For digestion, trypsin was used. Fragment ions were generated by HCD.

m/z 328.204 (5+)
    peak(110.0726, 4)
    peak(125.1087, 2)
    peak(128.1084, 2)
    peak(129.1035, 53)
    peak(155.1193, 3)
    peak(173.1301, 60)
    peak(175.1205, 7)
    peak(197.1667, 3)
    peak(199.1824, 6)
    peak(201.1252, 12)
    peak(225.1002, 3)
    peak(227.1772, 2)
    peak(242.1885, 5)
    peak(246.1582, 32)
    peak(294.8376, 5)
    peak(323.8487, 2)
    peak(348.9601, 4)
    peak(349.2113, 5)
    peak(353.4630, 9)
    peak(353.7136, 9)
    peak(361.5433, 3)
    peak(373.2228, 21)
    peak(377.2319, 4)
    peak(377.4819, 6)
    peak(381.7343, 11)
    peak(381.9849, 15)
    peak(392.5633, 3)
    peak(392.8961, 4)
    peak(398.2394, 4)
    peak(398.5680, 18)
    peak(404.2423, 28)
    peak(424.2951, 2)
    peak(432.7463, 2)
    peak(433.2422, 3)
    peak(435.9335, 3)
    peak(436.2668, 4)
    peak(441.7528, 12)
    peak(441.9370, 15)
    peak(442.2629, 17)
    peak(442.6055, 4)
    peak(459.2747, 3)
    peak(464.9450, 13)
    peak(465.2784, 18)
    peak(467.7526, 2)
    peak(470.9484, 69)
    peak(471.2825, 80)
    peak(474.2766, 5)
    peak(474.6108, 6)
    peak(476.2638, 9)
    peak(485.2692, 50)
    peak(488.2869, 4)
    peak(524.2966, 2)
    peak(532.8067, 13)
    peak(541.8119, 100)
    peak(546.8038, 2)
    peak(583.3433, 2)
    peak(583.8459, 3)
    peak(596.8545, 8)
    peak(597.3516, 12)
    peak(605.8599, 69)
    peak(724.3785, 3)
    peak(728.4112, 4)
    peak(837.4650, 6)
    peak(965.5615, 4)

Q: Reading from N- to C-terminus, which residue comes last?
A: Arginine, R.

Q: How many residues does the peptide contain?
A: Residues: 14.

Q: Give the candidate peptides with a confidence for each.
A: LLSLKLSHTRLEAR
ID confidence: 99%

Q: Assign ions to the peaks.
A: 110.0726 [imm. H] | 173.1301 [internal LS-CO] | 175.1205 [y1] | 199.1824 [a2] | 201.1252 [internal LS] | 225.1002 [internal SH] | 227.1772 [b2] | 242.1885 [internal LK] | 246.1582 [y2] | 294.8376 [y7 3+] | 323.8487 [y8 3+] | 361.5433 [y9 3+] | 373.2228 [y6 2+] | 404.2423 [y10 3+] | 432.7463 [y7-H2O 2+] | 433.2422 [y7-NH3 2+] | 441.7528 [y7 2+] | 441.9370 [y11 3+] | 470.9484 [y12 3+] | 471.2825 [y12 3+ isotope] | 476.2638 [y8-H2O 2+] | 485.2692 [y8 2+] | 488.2869 [y4] | 532.8067 [y9-H2O 2+] | 541.8119 [y9 2+] | 596.8545 [y10-H2O 2+] | 597.3516 [y10-NH3 2+] | 605.8599 [y10 2+] | 728.4112 [y6-NH3]

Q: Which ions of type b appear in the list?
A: b2.

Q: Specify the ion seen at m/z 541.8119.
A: At m/z 541.8119: y9 2+, corresponding to the last 9 residues (LSHTRLEAR), charge 2+.

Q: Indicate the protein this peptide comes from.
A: Tektin-2 (TEKT2, Q9UIF3), residues 308 to 321.

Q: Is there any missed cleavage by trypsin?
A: No cut occurred after K5 and R10, so the count is 2.